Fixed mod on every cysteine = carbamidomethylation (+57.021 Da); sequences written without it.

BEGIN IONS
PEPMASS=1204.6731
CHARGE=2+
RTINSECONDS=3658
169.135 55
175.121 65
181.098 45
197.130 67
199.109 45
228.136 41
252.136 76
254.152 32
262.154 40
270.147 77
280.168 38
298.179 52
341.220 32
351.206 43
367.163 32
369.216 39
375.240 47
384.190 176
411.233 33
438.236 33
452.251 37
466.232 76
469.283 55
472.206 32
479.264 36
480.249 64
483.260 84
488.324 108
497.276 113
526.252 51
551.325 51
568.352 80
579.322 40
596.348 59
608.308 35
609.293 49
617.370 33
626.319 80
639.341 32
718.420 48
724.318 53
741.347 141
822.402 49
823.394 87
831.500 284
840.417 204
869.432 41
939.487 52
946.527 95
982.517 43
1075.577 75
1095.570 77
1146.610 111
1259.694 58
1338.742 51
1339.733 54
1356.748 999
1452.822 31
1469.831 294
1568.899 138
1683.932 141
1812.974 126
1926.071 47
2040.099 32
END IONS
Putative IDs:
1) VPTANLEDVLPLAEDLTEILSR (confident, 99%)
Modified residues: none | Molecular formula: C106H178N26O37 | Calculated mass: 2407.2846 Da | Error: +19.5 ppm | Matched intensity: 85% | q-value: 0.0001 | From protein: Vitamin D-binding protein (Gc, P04276) | Location: 243-264 | Protein's organism: Rattus norvegicus | Measured neutral mass: 2407.332 Da | Order not fixed by the main ion series: V1-P2
Interpreted peaks:
1356.748: y12
1469.831: y13
831.500: y7
840.417: b8
384.190: internal-PTAN
1683.932: y15
1568.899: y14
1812.974: y16
497.276: internal-PTANL
1146.610: y10
488.324: y4
946.527: y8
823.394: b8-17
483.260: b5
626.319: internal-PTANLE
568.352: a6
270.147: internal-PTA
466.232: b5-17
252.136: internal-PTA-18
1075.577: y9
197.130: b2
175.121: y1
596.348: b6
1259.694: y11
169.135: a2
1339.733: y12-17
939.487: b9
298.179: b3
526.252: internal-PLAED
1338.742: y12-18
822.402: b8-18
718.420: y6
375.240: y3
1926.071: y17
181.098: internal-PT-18
199.109: internal-PT
351.206: b4-18
228.136: internal-NL
579.322: b6-17
262.154: y2
369.216: b4
280.168: b3-18
617.370: y5
2040.099: y18
472.206: internal-NLED
639.341: internal-PLAEDL
341.220: a4

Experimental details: The study's record names Rattus norvegicus and Cavia porcellus. Recorded for this sample: run type: fraction series; material: cochlea (whole tissue); health: healthy; extract: SDS-PAGE in-gel trypsin digest; fraction: gel slice 4. Proteins were cut into peptides with trypsin. Mass spectrometer Q Exactive, fragmentation HCD.